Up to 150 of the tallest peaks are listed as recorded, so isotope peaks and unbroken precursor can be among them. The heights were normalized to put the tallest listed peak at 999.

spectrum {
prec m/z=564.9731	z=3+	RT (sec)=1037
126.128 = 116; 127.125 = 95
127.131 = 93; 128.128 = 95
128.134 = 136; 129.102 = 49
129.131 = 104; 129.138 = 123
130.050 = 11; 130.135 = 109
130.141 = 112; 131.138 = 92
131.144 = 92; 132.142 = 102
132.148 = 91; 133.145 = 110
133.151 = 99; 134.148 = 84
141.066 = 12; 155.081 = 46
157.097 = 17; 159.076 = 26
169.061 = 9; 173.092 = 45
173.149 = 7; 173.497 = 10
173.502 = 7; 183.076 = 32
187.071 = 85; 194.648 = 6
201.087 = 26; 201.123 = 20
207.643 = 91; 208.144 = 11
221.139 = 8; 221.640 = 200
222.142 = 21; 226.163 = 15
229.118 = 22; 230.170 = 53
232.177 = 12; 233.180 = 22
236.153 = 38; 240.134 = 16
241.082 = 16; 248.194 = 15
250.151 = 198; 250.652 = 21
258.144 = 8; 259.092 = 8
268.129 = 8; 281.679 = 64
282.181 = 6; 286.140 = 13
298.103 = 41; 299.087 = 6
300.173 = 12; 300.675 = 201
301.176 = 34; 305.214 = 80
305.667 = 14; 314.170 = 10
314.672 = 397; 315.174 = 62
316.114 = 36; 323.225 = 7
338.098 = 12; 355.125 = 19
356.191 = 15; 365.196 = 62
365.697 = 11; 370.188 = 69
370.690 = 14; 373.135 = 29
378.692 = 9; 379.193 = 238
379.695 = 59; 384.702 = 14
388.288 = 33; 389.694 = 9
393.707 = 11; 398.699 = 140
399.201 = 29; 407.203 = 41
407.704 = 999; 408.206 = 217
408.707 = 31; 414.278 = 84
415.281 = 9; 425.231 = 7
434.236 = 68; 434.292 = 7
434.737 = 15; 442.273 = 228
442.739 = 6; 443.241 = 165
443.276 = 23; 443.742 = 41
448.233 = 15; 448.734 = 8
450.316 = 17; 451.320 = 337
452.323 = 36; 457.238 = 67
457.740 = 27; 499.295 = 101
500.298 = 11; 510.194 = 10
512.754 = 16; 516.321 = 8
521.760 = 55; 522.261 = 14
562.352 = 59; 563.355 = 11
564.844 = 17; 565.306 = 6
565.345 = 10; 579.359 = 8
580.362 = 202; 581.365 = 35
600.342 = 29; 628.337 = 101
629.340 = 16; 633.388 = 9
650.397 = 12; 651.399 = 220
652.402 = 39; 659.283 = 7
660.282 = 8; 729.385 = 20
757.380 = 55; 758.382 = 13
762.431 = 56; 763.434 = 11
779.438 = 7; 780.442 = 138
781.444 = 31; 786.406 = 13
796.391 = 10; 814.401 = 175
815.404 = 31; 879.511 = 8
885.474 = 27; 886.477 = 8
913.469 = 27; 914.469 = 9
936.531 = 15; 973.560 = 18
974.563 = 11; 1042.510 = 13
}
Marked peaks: b5(2+) (407.704) | b3(2+) (314.672) | y1 (451.320) | b4(2+) (379.193) | b1 (442.273) | y3 (651.399) | b5(2+) M+1 (408.206) | y2 (580.362) | b1(2+) (221.640) | b2(2+) (250.151) | b5 (814.401) | b5-18(2+) (398.699) | y4 (780.442) | reporter ion (128.134) | reporter ion (129.138) | reporter ion (126.128) | reporter ion (130.141) | reporter ion (133.145) | reporter ion (130.135) | reporter ion (129.131) | reporter ion (132.142) | b2 (499.295) | b3 (628.337) | reporter ion (133.151) | reporter ion (127.125) | reporter ion (128.128) | reporter ion (127.131) | reporter ion (131.138) | reporter ion (131.144) | reporter ion (132.148) | int(GE) (187.071) | a1 (414.278) | reporter ion (134.148) | whole tag (305.214) | b4-18(2+) (370.188) | b6(2+) (457.238) | y2-18(2+) (281.679) | b3(2+) M+1 (315.174) | y2-18 (562.352) | b4(2+) M+1 (379.695) | y4-18 (762.431) | b4 (757.380) | b7(2+) (521.760) | int(GV-28) (129.102) | int(EA-28) (173.092) | int(GEE-18) (298.103) | y3 M+1 (652.402) | int(GEE) (316.114) | y1 M+1 (452.323) | y2 M+1 (581.365) | int(EA-18) (183.076) | b5(2+) M+2 (408.707) | y4 M+1 (781.444) | b5 M+1 (815.404) | a3 (600.342) | b5-18(2+) M+1 (399.201) | int(GEEG) (373.135) | a6 (885.474) | b6(2+) M+1 (457.740) | b6 (913.469) | int(GE-28) (159.076) | int(EA) (201.087) | b1 M+1 (443.276) | int(VE) (229.118) | b1(2+) M+1 (222.142) | b2(2+) M+1 (250.652) | int(VE-28) (201.123) | a4 (729.385) | int(GV) (157.097) | int(EE-18) (241.082) | b3 M+1 (629.340) | b7-18(2+) (512.754) | y6 (936.531) | b6-18(2+) (448.233) | y1(2+) (226.163) | b7(2+) M+1 (522.261) | b3-18(2+) (305.667) | b4-18(2+) M+1 (370.690) | b4 M+1 (758.382) | int(EGV) (286.140) | a5 (786.406) | b7 (1042.510) | b2 M+1 (500.298) | y4-18 M+1 (763.434) | y2-18 M+1 (563.355) | b5-18 (796.391) | y3-18 (633.388) | int(GE-18) (169.061) | a1 M+1 (415.281) | b6 M+1 (914.469) | b6-18(2+) M+1 (448.734) | a6 M+1 (886.477) | int(EGV-18) (268.129) | y5 (879.511) | int(EE) (259.092) | y1-17 (434.292) | y2-18(2+) M+1 (282.181)
Top hit: [+304.2071]-HGEEGVEAEK[+304.2071]
Probability: 99%
Modifications: a TMTpro tag on the N-terminus and a TMTpro tag on K10
Chemical formula: C60[13C]14H119N15[15N]4O25
Explained intensity: 85%
Bonds covered: 9 of 9
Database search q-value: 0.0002
Measured neutral mass: 1691.897 Da
Residues the ladder does not order: none

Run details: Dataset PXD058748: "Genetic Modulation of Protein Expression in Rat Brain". Source organism: Rattus norvegicus. Sample details: material: whole brain. Proteins were subjected to digestion with trypsin. The spectra come from Orbitrap Fusion, and fragmentation was by HCD.